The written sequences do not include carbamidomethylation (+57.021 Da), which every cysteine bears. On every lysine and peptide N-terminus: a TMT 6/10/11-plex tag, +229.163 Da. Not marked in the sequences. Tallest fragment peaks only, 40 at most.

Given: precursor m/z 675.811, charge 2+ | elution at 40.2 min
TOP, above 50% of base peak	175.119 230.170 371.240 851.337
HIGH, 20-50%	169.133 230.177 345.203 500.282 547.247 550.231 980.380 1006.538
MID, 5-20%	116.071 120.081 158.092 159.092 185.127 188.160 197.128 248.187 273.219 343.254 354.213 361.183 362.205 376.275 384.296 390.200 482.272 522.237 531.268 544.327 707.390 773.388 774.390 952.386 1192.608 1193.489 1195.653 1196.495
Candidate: CCWDEPVR
Conf.: very high, 99%
Mods: only the fixed ones | Matched intensity: 60% | Bonds covered: 5 of 7 | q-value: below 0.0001 | Precursor neutral mass: 1349.607 Da | Order not fixed by the main ion series: W3-D4, P6-V7
Peak identities:
* 175.12 = y(1)
* 371.24 = y(3)
* 500.28 = y(4)
* 390.20 = b(1)
* 550.23 = b(2)
* 851.34 = b(4)
* 980.38 = b(5)
* 158.09 = y(1)-17
* 354.21 = y(3)-17
* 482.27 = y(4)-18
* 362.21 = a(1)
* 522.24 = a(2)
* 952.39 = a(5)
* 169.13 = internal PV-28
* 197.13 = internal PV
* 159.09 = Imm-W
* 230.17 = tag ion

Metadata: The biological source of the sample is Homo sapiens. Experimental condition: run type: fraction series; material: cells; fraction: 2. Protease for the digest: trypsin. The spectra come from Q Exactive HF, and fragmentation was by HCD.